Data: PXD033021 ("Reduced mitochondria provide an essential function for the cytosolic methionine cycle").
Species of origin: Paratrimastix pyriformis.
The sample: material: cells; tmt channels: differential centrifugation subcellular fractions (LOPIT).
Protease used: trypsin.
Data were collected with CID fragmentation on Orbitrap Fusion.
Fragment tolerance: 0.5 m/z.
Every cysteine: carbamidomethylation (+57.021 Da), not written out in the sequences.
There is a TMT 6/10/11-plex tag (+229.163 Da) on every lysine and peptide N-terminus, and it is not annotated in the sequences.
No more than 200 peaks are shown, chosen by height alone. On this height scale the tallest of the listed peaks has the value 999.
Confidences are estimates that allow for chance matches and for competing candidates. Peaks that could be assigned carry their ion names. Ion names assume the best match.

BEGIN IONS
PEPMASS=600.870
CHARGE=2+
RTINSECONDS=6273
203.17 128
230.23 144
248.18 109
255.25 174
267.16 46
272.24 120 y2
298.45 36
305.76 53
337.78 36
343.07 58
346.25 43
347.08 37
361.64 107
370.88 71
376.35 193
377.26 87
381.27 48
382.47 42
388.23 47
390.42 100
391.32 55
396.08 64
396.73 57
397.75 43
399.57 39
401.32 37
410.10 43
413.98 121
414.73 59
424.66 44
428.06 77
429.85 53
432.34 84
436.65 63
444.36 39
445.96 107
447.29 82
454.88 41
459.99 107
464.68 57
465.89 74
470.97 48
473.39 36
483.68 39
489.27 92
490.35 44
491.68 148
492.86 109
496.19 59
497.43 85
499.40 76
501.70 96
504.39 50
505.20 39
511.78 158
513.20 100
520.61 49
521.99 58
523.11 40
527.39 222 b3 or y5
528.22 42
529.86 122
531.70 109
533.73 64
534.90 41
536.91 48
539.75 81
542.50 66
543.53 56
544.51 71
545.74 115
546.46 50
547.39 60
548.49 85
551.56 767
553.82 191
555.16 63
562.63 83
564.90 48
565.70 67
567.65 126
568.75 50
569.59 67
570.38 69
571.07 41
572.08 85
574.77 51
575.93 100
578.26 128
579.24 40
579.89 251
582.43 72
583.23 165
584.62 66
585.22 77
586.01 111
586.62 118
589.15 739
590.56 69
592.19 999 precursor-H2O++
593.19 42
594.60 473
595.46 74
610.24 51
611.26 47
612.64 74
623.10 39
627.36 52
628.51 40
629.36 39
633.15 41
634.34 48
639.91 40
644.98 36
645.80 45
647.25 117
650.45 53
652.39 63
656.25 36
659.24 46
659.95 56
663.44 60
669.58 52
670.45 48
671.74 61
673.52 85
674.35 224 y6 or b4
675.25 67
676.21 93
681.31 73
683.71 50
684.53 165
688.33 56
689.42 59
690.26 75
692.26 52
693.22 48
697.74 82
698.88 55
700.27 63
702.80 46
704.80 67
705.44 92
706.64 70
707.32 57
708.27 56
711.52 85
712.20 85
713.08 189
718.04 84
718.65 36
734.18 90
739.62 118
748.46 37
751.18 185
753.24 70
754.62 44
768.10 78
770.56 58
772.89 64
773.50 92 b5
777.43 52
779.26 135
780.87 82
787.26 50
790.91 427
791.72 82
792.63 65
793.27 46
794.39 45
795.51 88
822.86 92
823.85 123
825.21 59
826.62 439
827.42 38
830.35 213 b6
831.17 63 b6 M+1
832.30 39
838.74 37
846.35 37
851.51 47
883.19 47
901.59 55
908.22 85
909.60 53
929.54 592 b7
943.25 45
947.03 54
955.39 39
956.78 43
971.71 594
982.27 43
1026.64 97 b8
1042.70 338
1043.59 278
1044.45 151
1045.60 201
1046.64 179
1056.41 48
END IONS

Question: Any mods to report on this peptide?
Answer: No, nothing to report.

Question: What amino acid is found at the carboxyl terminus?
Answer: R = arginine.

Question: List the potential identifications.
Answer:
* PSLFVGVPR | near certain, 99%

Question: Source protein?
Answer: Long chain acyl-CoA synthetase 7 (PAPYR_4193, A0ABQ8UP42), residues 623 to 631 (not unique: other genes encoding it, 1).

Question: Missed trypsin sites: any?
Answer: No missed cleavages.

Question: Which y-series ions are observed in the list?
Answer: y2.

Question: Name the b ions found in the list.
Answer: b5, b6, b7 and b8.